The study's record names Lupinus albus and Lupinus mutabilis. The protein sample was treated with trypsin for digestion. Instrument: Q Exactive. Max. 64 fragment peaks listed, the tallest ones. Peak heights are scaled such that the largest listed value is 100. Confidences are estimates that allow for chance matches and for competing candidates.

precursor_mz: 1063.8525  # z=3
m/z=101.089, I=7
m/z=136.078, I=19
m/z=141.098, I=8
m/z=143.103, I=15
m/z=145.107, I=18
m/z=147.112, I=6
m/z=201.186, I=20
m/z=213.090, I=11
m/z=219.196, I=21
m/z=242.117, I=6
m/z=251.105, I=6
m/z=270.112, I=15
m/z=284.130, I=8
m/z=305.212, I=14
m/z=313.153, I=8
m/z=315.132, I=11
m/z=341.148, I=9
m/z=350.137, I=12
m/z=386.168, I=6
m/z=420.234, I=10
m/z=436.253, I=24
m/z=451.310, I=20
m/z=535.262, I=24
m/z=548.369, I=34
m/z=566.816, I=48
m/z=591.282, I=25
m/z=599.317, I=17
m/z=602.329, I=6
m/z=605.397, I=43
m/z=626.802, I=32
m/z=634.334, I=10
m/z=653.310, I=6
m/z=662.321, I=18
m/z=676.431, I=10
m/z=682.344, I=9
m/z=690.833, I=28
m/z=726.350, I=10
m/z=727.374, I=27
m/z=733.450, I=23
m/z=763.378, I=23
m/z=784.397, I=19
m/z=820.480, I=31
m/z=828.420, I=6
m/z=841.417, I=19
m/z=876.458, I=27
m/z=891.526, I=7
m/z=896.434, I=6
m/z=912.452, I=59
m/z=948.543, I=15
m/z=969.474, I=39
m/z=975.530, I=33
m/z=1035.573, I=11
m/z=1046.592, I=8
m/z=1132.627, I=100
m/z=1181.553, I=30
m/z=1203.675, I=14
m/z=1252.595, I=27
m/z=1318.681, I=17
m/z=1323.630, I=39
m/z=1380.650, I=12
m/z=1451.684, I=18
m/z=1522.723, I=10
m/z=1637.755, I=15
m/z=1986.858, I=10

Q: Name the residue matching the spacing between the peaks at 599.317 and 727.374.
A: It works out to 128.057, which fits glutamine (Q) (residue mass 128.059).

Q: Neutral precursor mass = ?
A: With 1.00728 as the proton mass, (m/z − 1.00728) × 3 = 3188.536 Da.

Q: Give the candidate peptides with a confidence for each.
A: [+304.2054]-MYQGGAGPDVGGAADYADAPSGGSGAGPK[+304.2054]
Confidence: 99%
Not ruled out: none in contention

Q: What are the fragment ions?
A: 136.078 -> immonium Y, 305.212 -> cleaved tag, 313.153 -> internal APSG, 315.132 -> internal GAAD, 350.137 -> internal ADY, 386.168 -> internal PSGGS, 436.253 -> b1, 548.369 -> y2, 599.317 -> b2, 605.397 -> y3, 676.431 -> y4, 727.374 -> b3, 733.450 -> y5, 784.397 -> b4, 820.480 -> y6, 841.417 -> b5, 912.452 -> b6, 969.474 -> b7, 1181.553 -> b9

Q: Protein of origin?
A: Putative Heat shock protein 70 family (Lalb_Chr25g0289601, A0A6A4NDZ9, Lupinus albus), residues 616 to 644 (shared; other genes: 1).